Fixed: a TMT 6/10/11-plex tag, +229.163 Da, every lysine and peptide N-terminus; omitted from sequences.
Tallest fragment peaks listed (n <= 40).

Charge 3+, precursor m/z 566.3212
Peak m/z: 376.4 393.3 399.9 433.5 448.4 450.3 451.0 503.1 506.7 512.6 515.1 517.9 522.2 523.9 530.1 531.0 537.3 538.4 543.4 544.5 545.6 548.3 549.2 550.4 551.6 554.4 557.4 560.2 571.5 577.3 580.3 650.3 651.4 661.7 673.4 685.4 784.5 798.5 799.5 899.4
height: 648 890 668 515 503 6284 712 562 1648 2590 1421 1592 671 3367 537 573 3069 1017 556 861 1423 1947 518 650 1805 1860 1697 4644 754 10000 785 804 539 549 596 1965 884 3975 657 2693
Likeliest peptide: QLVDIPEGQLEAR
Est. probability: 0.90
Also possible: none
PTMs: only the fixed ones; Chemical formula: C71[13C]4H126N19[15N]O24; Share of listed intensity explained: 31%; Bonds covered: 4 of 12; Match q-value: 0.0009
Marked peaks: 450.3 (y8(2+)), 798.5 (b5), 899.4 (y8), 512.6 (b7(2+)), 685.4 (b4), 506.7 (y9(2+)), 799.5 (b5 M+1), 673.4 (y6), 448.4 (b6(2+))

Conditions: Taxonomy: Homo sapiens. Peptides were generated by digestion with trypsin. Mass spectrometer Orbitrap Fusion Lumos, fragmentation CID. Fragments were measured at unit resolution, so match them within 0.5 m/z.